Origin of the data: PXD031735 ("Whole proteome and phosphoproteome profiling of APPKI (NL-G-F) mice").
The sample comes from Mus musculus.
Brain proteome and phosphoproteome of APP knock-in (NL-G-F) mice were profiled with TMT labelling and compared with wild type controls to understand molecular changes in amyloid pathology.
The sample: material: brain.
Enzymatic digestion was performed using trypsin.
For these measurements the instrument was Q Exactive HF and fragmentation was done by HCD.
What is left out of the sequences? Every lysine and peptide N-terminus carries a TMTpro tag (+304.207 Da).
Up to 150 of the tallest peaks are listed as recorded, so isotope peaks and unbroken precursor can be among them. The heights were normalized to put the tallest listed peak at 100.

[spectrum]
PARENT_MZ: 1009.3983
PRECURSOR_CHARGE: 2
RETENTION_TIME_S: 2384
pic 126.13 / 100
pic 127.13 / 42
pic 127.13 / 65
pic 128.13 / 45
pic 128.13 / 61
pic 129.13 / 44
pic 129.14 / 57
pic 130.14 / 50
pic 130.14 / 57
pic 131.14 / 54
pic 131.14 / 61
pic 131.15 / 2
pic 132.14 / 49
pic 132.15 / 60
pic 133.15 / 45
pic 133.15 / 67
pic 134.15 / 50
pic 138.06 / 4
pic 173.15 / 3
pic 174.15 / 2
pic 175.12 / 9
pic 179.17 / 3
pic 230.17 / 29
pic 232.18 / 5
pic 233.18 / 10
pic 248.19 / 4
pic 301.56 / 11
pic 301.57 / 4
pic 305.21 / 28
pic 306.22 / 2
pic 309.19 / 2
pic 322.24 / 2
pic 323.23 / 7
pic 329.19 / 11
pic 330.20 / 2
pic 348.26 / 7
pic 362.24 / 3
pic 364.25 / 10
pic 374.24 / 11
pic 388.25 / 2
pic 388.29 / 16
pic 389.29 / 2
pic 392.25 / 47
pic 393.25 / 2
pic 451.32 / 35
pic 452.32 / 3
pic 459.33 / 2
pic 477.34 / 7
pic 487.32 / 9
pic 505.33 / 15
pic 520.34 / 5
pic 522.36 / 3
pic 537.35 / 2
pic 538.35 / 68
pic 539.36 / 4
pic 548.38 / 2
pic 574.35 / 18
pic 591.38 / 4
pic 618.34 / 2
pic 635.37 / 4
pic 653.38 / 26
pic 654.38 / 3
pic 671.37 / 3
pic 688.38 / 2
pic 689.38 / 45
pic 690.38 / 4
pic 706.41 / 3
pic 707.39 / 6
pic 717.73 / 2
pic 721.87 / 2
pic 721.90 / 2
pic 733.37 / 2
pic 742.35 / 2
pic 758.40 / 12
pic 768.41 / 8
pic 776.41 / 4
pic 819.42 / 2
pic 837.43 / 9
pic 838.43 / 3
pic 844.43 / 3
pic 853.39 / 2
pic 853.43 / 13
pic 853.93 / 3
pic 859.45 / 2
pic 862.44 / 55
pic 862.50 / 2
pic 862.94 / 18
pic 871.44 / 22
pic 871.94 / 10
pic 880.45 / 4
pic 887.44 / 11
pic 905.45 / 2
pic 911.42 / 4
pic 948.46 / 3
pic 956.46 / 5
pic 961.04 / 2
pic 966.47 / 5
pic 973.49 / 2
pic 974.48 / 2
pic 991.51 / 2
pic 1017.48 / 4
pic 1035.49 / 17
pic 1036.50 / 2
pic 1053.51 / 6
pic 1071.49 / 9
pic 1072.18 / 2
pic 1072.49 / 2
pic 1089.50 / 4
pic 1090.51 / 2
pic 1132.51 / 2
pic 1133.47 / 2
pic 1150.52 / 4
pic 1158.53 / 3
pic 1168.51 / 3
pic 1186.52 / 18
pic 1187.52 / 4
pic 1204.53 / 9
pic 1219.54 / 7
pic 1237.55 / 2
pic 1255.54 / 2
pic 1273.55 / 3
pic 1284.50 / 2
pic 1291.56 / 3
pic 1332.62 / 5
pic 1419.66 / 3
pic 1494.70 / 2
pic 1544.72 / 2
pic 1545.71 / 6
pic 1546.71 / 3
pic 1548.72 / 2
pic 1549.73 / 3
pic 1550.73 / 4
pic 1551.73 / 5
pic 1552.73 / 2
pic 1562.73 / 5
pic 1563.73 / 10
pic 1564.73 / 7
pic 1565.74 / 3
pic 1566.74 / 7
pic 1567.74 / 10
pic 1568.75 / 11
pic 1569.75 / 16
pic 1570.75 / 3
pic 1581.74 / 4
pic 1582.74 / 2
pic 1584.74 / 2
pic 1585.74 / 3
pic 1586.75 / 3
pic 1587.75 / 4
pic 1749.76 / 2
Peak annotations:
mz,ion
451.32,y1
538.35,y2
653.38,y3
768.41,y4
392.25,b1
505.33,b2
520.34,y2-18
635.37,y3-18
837.43,y5-98
966.47,y6-98
1133.47,y7-98
487.32,b2-18
574.35,b3-98
689.38,b4-98
364.25,a1
477.34,a2
305.21,tag ion
126.13,reporter ion
127.13,reporter ion
127.13,reporter ion
128.13,reporter ion
128.13,reporter ion
129.13,reporter ion
129.14,reporter ion
130.14,reporter ion
130.14,reporter ion
131.14,reporter ion
131.14,reporter ion
131.15,reporter ion
132.14,reporter ion
132.15,reporter ion
133.15,reporter ion
133.15,reporter ion
134.15,reporter ion
306.22,tag ion iso1
393.25,b1 iso1
452.32,y1 iso1
539.36,y2 iso1
654.38,y3 iso1
690.38,b4-98 iso1
838.43,y5-98 iso1
Top candidate: SLS[+79.9663]DS[+79.9663]ES[+79.9663]DDSK
Confidence: 0.98
Modified residues: phosphorylation on S3, phosphorylation on S5 and phosphorylation on S7
Elemental formula: C60[13C]14H125N14[15N]4O40P3
Backbone bonds with an ion: 6 of 10
Source protein: Chromobox protein homolog 3 (Cbx3, P23198)
Protein positions: 93-103
Protein's organism: Mus musculus
Residues the ladder does not order: S3-S7